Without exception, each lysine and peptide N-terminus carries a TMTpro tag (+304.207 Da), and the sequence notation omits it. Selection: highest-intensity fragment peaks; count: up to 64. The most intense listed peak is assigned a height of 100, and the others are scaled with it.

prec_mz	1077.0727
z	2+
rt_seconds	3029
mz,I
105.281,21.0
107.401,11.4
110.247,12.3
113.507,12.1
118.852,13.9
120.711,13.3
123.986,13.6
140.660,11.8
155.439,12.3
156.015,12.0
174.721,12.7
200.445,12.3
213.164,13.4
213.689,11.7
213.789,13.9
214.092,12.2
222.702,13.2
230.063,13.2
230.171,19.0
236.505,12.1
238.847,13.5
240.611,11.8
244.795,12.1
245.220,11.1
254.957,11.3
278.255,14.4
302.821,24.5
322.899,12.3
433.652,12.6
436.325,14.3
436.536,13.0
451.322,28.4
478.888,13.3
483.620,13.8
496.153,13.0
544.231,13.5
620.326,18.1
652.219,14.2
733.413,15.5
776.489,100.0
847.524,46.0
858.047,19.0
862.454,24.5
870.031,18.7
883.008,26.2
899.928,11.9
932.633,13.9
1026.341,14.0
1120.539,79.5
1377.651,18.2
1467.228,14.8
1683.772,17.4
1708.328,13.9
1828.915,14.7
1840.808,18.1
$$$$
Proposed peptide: GEELEEEWAPVEK
Reliability: 99%
PTMs: only the fixed ones; Chemical formula: C84[13C]14H151N17[15N]4O32; Precursor mass error: +5.7 ppm; Bond coverage: 7 of 12; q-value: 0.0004; From protein: Adipocyte enhancer-binding protein 1 (Aebp1, Q640N1); Location: 361-373; Taxon: Mus musculus; Measured neutral mass: 2152.131 Da; Stretches of unproven order: G1-E3, P10-E12
Identified fragments: 451.322 -> y1 | 776.489 -> y4 | 847.524 -> y5 | 620.326 -> b3 | 733.413 -> b4 | 862.454 -> b5 | 1120.539 -> b7 | 1377.651 -> b9

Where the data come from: Derived from Mus musculus. The study examines how protein solubility (the insoluble proteome) changes in mouse white adipose tissue with aging. Soluble and insoluble tissue fractions were labeled with 18-plex TMT, pooled into one mix, and analyzed as a series of basic pH reverse phase fractions. Sample conditions: run type: fraction series; material: white adipose tissue; fraction: basic pH reverse phase fraction 12. For digestion, trypsin was used. Data were collected with HCD fragmentation on Q Exactive HF.